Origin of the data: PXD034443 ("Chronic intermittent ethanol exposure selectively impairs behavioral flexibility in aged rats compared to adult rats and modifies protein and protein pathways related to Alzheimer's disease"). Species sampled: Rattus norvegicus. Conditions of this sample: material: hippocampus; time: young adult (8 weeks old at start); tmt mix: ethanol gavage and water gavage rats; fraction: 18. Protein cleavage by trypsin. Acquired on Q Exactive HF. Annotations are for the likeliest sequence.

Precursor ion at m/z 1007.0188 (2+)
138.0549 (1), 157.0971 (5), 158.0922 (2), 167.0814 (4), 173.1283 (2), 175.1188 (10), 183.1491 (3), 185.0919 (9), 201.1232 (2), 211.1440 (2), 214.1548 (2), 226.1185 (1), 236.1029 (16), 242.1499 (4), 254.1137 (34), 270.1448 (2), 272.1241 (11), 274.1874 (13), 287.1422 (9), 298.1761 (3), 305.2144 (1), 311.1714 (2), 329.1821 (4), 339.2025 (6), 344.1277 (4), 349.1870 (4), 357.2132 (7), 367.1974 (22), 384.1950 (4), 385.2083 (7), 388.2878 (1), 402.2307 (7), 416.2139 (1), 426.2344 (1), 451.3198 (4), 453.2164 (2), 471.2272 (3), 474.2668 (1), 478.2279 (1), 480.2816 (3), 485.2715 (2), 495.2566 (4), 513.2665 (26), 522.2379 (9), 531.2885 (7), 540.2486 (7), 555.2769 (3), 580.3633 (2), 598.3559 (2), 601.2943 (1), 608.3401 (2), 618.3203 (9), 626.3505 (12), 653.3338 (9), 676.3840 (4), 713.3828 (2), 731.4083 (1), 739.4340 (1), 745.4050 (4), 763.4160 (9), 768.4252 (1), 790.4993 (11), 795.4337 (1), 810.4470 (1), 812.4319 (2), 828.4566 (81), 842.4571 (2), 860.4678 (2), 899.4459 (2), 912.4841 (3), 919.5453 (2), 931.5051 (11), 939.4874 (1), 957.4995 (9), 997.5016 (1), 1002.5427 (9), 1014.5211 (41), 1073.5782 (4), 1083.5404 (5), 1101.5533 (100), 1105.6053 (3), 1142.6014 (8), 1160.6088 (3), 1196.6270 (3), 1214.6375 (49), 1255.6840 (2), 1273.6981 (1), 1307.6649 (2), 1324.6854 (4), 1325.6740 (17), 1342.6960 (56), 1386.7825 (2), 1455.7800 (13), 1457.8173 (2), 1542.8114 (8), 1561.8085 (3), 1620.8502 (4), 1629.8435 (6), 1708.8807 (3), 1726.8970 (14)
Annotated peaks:
ion	m/z
y(1)	175.12
y(2)	274.19
y(4)	474.27
y(5)	531.29
y(6)	618.32
y(7)	731.41
y(8)	828.46
y(9)	957.50
y(10)	1014.52
y(11)	1101.55
y(12)	1214.64
y(13)	1342.70
y(14)	1455.78
y(15)	1542.81
y(16)	1629.84
y(17)	1726.90
b(2)	287.14
b(3)	384.20
b(4)	471.23
b(8)	912.48
y(1)-NH3	158.09
y(6)-NH3	601.29
y(8)-H2O	810.45
y(9)-H2O	939.49
y(10)-NH3	997.50
y(11)-H2O	1083.54
y(12)-H2O	1196.63
y(13)-H2O	1324.69
y(13)-NH3	1325.67
y(17)-H2O	1708.88
b(4)-H2O	453.22
b(5)-H2O	540.25
b(6)-H2O	653.33
internal PS-CO	157.10
internal PS-H2O	167.08
internal SI-CO	173.13
internal LP-CO	183.15
internal PS	185.09
internal SI	201.12
internal LP	211.14
internal IQ-CO	214.15
internal IQ	242.15
internal PSS-H2O	254.11
internal PSS	272.12
internal LPS	298.18
internal SIQ-H2O	311.17
internal SIQ	329.18
internal LPSS	385.21
internal SSIQ	416.21
internal PLSGA	426.23
internal PSSIQ	513.27
internal PLSGAE	555.28
internal PSSIQI	626.35
Sequences that fit: {"(+42.01)-MLPSSIQISGEPLSGAEVR": "almost certain"}
Modified residues: acetylation on the N-terminus
Chemical formula: C86H145N23O30S
Error: -0.9 ppm
Intensity explained: 76%
From protein: Leucine-rich repeat-containing protein 73 (Lrrc73, Q587K4)
Protein's organism: Rattus norvegicus
Observed mass: 2012.023 Da